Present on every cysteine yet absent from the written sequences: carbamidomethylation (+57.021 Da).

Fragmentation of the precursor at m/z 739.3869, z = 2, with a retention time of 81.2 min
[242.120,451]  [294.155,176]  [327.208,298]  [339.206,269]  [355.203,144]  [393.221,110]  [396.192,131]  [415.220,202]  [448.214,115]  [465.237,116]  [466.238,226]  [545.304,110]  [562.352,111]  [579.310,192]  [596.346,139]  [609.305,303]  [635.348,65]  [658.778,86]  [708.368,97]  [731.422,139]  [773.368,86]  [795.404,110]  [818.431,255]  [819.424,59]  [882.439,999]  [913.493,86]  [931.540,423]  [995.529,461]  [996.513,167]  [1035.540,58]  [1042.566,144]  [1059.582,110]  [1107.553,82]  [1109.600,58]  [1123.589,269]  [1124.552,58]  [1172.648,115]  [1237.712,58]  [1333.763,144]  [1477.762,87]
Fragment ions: 294.155: y2; 393.221: y3; 609.305: y5; 708.368: y6; 795.404: y7; 882.439: y8; 995.529: y9; 1123.589: y10; 242.120: b3; 355.203: b4; 596.346: b6; 545.304: y5-CH4SO; 1059.582: y10-CH4SO; 466.238: b5-NH3; 327.208: a4; 339.206: int PLQ
Assignment: SGPLQISSVSEVM[+15.9949]K
P(correct): 0.90
Mods: oxidation on M13; Mass error: +6.7 ppm; Matched intensity: 58%; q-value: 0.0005; Measured neutral mass: 1476.759 Da

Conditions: The sample under study is from Xenopus laevis. The study asks which chromatin-bound and nuclear proteins interact with Polo-like kinase 1 during unperturbed DNA replication in Xenopus egg extracts. Sperm nuclei replicated in extract for 15 or 60 minutes were cross-linked, their chromatin was sheared, and it was immunoprecipitated with anti-Plk1 or pre-immune control serum before shotgun proteomics. Experimental condition: material: chromatin immunoprecipitate from sperm nuclei replicated in egg extract; extract: formaldehyde cross-linked chromatin immunoprecipitation, in-gel tryptic digest. The digestion used trypsin. Acquisition was done on TripleTOF 4600.